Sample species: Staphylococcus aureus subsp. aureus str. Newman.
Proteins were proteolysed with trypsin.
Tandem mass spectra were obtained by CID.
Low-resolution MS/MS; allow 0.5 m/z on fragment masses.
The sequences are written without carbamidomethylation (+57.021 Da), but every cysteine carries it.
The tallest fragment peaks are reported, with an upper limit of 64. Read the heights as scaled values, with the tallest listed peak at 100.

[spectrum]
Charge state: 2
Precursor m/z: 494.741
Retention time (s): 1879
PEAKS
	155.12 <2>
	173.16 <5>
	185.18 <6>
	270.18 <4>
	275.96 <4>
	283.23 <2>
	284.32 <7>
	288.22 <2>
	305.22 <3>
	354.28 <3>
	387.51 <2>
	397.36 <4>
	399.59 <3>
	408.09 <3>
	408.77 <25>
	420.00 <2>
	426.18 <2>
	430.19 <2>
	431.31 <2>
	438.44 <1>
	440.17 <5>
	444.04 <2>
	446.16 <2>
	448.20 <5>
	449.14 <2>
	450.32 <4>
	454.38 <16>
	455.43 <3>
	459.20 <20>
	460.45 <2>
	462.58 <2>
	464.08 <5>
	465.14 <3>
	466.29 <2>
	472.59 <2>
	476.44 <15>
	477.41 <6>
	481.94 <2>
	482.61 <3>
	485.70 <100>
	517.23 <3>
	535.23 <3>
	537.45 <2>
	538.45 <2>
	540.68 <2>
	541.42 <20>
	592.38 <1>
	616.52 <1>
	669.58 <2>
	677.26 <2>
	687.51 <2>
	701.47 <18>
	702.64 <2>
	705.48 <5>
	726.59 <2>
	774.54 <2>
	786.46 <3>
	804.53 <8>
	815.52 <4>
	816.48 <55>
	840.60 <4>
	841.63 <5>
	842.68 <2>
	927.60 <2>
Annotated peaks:
185.18  y1
284.32  y2
397.36  y3
454.38  y4
541.42  y5
701.47  y6
816.48  y7
408.77  y7++
459.20  y8++
173.16  b2
448.20  b4
535.23  b5
705.48  b7
804.53  b8
270.18  b3-H2O
517.23  b5-H2O
786.46  b8-H2O
485.70  p-H2O++
449.14  b4 13C
455.43  y4 13C
702.64  y6 13C
Possible peptides:
1) ATDCSGLVR[+10.0083] | 99%
Modified residues: a heavy SILAC label on R9
Chemical formula: C32[13C]6H67N9[15N]4O15S
Explained intensity: 72%
Bond coverage: 8 of 8
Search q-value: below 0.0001
Protein: D-alanine--D-alanine ligase (ddl, A6QIS7)
Location: 283-291